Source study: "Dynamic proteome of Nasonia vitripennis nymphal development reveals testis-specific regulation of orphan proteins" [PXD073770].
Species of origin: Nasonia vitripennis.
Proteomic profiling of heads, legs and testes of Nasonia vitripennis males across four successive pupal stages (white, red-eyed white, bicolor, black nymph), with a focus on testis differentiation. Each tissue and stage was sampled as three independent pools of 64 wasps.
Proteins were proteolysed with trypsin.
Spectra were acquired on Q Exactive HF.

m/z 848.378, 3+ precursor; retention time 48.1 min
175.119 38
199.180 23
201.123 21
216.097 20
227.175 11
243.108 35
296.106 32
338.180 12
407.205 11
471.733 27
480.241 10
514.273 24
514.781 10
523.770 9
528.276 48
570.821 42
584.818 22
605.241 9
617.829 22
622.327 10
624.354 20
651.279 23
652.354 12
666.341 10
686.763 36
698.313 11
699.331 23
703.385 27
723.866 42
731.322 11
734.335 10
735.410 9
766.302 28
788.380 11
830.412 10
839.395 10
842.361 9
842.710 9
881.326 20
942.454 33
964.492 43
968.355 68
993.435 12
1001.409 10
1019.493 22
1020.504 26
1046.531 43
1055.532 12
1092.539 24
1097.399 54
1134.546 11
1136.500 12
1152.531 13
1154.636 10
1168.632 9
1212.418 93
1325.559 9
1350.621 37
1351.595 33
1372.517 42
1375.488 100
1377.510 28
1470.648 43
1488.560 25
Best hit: AAGIRDDKDLLYDESDDEDMTR (prob. 99%)
Chemical formula: C103H163N29O44S; Calculated mass: 2542.1129 Da; From protein: DNA replication licensing factor MCM2 (A0A7M7LQN2); Residues: 99-120; Measured neutral mass: 2542.112 Da; Stretches of unproven order: A1-D7, K8-D9, E18-D19, M20-T21
Interpreted peaks: 175.119 y1, 199.180 int(LL-28), 227.175 int(LL), 407.205 y3, 471.733 b9^2+, 528.276 b10^2+, 584.818 b11^2+, 651.279 y5, 666.341 b12^2+, 699.331 b7, 723.866 b13^2+, 766.302 y6, 788.380 b14^2+, 842.361 prec-18^3+, 842.710 prec-17^3+, 881.326 y7, 942.454 b9, 968.355 y8, 1055.532 b10, 1097.399 y9, 1168.632 b11, 1212.418 y10, 1375.488 y11, 1488.560 y12